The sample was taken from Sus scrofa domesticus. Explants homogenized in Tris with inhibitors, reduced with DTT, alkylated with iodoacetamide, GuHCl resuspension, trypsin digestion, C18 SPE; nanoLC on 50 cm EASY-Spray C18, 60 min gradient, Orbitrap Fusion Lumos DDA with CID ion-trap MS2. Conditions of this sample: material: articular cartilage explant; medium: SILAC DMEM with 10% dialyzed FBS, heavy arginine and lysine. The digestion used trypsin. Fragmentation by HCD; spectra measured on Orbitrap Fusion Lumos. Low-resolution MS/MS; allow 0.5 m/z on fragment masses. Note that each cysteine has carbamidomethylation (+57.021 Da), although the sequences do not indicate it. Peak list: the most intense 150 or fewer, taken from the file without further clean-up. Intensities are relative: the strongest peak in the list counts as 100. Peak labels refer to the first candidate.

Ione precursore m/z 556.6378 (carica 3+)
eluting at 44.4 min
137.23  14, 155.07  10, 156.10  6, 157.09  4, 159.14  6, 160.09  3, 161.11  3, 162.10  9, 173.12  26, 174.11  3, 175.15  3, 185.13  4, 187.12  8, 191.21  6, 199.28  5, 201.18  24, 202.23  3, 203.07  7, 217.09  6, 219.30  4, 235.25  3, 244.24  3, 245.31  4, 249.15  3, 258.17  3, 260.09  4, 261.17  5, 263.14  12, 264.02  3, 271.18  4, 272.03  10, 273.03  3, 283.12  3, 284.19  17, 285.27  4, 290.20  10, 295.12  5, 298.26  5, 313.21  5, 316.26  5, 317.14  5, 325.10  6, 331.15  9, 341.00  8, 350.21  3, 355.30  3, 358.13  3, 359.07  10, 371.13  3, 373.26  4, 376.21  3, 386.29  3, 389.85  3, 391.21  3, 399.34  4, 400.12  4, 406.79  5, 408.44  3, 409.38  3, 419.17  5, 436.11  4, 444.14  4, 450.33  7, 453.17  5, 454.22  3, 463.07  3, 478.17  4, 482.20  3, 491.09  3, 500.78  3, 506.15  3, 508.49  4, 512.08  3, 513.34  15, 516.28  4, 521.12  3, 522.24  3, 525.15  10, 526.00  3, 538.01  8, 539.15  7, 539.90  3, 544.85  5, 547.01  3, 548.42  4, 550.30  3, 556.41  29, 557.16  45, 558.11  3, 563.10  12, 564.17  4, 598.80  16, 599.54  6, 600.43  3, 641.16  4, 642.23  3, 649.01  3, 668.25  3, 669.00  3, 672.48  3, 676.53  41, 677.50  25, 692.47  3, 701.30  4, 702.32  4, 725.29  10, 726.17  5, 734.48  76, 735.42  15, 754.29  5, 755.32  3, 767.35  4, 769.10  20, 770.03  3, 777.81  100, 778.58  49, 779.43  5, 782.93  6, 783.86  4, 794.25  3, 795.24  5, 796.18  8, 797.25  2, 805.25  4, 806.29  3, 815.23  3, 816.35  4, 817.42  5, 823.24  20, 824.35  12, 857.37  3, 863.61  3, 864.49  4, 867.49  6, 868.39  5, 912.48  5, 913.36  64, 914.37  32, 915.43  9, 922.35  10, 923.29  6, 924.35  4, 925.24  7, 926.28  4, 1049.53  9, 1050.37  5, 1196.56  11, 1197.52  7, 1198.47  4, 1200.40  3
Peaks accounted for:
- y1, 155.07
- y3, 325.10
- y4, 453.17
- y6, 701.30
- y7, 816.35
- y8, 913.36
- y9, 1049.53
- y9^2+, 525.15
- y10, 1196.56
- y10^2+, 598.80
- y12^2+, 676.53
- y13^2+, 734.48
- y14^2+, 777.81
- b2, 201.18
- b4^2+, 187.12
- y13-H2O^2+, 725.29
- a2, 173.12
- y8 isotope, 914.37
- y9 isotope, 1050.37
Best match: LSDGVFK[Label:13C(6)15N(2)]PDTFQGLK[Label:13C(6)15N(2)]
Assignment confidence: 0.99
Other contenders: none
Modified residues: a heavy SILAC label on K7 and a heavy SILAC label on K15; Elemental formula: C64[13C]12H118N14[15N]4O23; Intensity explained: 36%; Protein: Proline and arginine rich end leucine rich repeat protein (PRELP, A0A8D0N186); Protein positions: 249-263; Measured neutral mass: 1666.892 Da